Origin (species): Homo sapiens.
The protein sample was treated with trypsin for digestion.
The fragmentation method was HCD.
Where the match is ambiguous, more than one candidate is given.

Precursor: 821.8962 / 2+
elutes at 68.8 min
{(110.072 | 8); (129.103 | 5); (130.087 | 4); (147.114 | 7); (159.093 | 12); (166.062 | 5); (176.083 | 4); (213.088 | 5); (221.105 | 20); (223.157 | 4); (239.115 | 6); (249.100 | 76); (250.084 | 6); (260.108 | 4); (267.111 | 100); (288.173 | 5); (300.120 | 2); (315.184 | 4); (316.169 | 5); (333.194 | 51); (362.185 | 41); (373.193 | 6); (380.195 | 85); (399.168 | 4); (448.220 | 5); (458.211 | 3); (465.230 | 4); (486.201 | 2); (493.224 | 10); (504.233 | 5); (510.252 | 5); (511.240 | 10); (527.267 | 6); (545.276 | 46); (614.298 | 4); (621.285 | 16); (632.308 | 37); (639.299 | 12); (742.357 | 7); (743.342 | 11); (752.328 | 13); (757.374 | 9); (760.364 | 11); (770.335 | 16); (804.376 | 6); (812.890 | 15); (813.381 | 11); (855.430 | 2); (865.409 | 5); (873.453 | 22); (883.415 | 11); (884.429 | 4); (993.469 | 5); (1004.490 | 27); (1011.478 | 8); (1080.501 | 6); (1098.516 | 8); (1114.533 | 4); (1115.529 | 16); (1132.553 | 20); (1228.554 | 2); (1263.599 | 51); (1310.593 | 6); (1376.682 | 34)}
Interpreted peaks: y1 at 147.114, y2 at 333.194, y3 at 448.220, y4 at 545.276, y5 at 632.308, y6 at 760.364, y7 at 873.453, y8 at 1004.490, y9 at 1132.553, y10 at 1263.599, y11 at 1376.682, y12 2+ at 757.374, b2 at 267.111, b3 at 380.195, b4 at 511.240, b5 at 639.299, b6 at 770.335, b7 at 883.415, b8 at 1011.478, b9 at 1098.516, b11 at 1310.593, y1-H2O at 129.103, y1-NH3 at 130.087, y2-H2O at 315.184, y2-NH3 at 316.169, y4-H2O at 527.267, y5-H2O at 614.298, y6-H2O at 742.357, y6-NH3 at 743.342, y9-H2O at 1114.533, y9-NH3 at 1115.529, b2-H2O at 249.100, b3-H2O at 362.185, b4-H2O at 493.224, b5-H2O at 621.285, b6-H2O at 752.328, b7-H2O at 865.409, b8-H2O at 993.469, b9-H2O at 1080.501, a2 at 239.115, a7 at 855.430, precursor-H2O 2+ at 812.890, precursor-NH3 2+ at 813.381, int(PD) at 213.088, int(MQ) at 260.108, int(SPD) at 300.120, int(IMQ) at 373.193, int(PDW) at 399.168, int(SPDW) at 486.201, int(IMQM) at 504.233, int(HIMQ) at 510.252, immonium H at 110.072, immonium W at 159.093
Likeliest peptide: EHIMQMLQSPDWK
Conf.: 0.99
Mods: none; Calculated mass: 1641.7643 Da; Precursor error: +8.2 ppm; Protein: Ran-binding protein 6 (RANBP6, O60518); Residues the ladder does not order: none